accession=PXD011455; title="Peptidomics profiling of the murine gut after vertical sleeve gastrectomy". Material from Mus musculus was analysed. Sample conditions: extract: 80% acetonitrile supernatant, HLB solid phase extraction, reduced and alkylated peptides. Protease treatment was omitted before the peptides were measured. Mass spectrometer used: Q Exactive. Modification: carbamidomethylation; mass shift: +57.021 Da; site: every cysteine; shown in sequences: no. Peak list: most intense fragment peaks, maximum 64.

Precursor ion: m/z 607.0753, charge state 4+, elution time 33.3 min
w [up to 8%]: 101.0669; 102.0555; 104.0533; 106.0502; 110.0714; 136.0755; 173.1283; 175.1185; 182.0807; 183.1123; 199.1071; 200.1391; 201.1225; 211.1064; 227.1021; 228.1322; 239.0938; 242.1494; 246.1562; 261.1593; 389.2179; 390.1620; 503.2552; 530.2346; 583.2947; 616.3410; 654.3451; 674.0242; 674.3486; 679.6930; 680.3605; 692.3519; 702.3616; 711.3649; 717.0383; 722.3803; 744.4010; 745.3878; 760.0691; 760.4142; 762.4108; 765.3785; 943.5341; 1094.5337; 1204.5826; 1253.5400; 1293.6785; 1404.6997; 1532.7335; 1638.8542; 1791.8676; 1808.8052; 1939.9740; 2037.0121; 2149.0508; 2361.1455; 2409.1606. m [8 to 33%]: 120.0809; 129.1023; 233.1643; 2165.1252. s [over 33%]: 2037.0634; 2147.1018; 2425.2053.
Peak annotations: y18 (2037.0634); y19-H2O (2147.1018); immonium F (120.0809); a2 (233.1643); y19 (2165.1252); y8 (943.5341); b2 (261.1593); y6 (744.4010); y12 2+ (692.3519); y2 (246.1562); y5 (616.3410); immonium E (102.0555); y18 3+ (679.6930); y19 3+ (722.3803); b3 (389.2179); y4 (503.2552); immonium M (104.0533); y20 3+ (760.0691); internal-LQ (242.1494); y1 (175.1185); internal-AK (200.1391)
Best match: FLQPGSQRKPPMDAKQIQEAR (confidence 99%)
Monoisotopic mass: 2424.2696 Da
Error: +1.0 ppm
Bond coverage: 10 of 20
Residues whose order the peaks leave open: P4-K9, P10-D13, A14-K15, Q18-E19